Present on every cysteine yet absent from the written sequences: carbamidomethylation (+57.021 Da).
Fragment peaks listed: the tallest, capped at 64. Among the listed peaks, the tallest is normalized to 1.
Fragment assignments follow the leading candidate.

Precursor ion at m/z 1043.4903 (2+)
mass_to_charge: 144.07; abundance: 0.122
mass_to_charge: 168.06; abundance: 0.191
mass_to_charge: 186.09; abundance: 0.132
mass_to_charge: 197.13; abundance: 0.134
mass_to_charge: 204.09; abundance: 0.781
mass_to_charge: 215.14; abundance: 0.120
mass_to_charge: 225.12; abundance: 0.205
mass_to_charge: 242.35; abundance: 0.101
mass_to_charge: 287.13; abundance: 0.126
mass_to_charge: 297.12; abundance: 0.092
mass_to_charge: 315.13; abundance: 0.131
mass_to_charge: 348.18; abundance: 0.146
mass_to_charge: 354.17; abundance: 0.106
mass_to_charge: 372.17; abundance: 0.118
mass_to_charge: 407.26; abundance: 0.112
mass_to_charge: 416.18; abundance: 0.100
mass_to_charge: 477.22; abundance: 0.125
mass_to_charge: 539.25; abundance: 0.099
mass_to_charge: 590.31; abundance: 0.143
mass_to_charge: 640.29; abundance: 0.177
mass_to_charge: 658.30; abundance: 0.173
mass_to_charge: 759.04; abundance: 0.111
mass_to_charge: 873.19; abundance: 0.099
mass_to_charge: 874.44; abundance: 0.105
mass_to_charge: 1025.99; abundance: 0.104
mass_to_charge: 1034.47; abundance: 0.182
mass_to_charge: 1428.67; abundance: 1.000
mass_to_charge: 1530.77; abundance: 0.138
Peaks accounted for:
* 348.18 = y3 +NSK
* 477.22 = y4 +E
* 590.31 = y5 +L
* 874.44 = y7 +HF
* 1428.67 = y13
* 372.17 = b3 +EIE
* 658.30 = b6 +GQT
* 225.12 = b2-H2O
* 354.17 = b3-H2O
* 539.25 = b5-H2O
* 640.29 = b6-H2O
* 215.14 = a2
* 1034.47 = prec-H2O(2+)
* 287.13 = internal GQT
* 297.12 = internal EGQ-H2O
* 315.13 = internal EGQ
* 416.18 = internal EGQT
ID: EIEGQTPADAEAHFLENSK, probable
Theoretical neutral mass: 2084.9651 Da
Share of listed intensity explained: 61%
Bonds covered: 6 of 18
Protein: FERM domain-containing protein (TRIADDRAFT_64069, B3S275)

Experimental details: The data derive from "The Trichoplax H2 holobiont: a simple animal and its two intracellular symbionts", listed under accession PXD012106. Biological source: Trichoplax sp. H2. Sample conditions: material: whole animals. The proteins underwent trypsin digestion. Instrument and fragmentation method: Q Exactive, HCD.